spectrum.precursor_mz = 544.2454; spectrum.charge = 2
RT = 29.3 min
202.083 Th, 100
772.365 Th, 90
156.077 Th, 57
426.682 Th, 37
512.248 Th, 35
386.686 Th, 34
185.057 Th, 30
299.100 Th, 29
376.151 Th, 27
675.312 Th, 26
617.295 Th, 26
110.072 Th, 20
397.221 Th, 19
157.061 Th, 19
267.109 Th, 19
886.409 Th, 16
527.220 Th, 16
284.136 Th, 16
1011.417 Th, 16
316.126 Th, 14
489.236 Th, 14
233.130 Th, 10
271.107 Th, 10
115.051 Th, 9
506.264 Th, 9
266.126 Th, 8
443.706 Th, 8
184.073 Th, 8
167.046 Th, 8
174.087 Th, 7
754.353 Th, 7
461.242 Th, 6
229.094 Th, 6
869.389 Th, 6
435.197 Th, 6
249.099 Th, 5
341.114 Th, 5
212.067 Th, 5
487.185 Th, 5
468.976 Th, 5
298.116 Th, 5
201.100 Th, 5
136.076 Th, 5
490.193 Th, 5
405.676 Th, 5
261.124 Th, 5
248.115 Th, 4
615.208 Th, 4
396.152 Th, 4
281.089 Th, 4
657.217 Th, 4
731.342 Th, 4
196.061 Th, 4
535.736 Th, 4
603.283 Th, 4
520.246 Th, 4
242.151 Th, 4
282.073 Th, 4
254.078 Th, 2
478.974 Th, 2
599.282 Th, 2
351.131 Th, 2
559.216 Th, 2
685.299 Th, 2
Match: SNNPYDLQH (prob. 99%)
Molecular formula: C46H66N14O17
Mass error: +2.9 ppm
Intensity explained: 77%
Bond coverage: 7 of 8
Protein match: Fatty-acid amide hydrolase 2 (FAAH2, Q6GMR7)
Position in protein: 193-201
Interpreted peaks:
m/z 110.072: imm(H)
m/z 136.076: imm(Y)
m/z 156.077: y1
m/z 174.087: a2
m/z 184.073: b2-H2O
m/z 185.057: b2-NH3
m/z 201.100: internal NN-CO
m/z 202.083: b2
m/z 229.094: internal NN
m/z 233.130: internal PY-CO
m/z 242.151: internal LQ
m/z 248.115: y4-NH3²⁺
m/z 261.124: internal PY
m/z 266.126: y2-H2O
m/z 267.109: y2-NH3
m/z 284.136: y2
m/z 298.116: b3-H2O
m/z 299.100: b3-NH3
m/z 316.126: b3
m/z 376.151: internal PYD
m/z 386.686: y6²⁺
m/z 396.152: b4-NH3
m/z 397.221: y3
m/z 435.197: y7-NH3²⁺
m/z 443.706: y7²⁺
m/z 489.236: internal PYDL
m/z 490.193: internal NPYD
m/z 512.248: y4
m/z 520.246: internal YDLQ
m/z 535.736: precursor-NH3²⁺
m/z 559.216: b5-NH3
m/z 617.295: internal PYDLQ
m/z 675.312: y5
m/z 754.353: y6-H2O
m/z 772.365: y6
m/z 869.389: y7-NH3
m/z 886.409: y7

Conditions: The sample derives from Homo sapiens. Precursor fragmentation: HCD.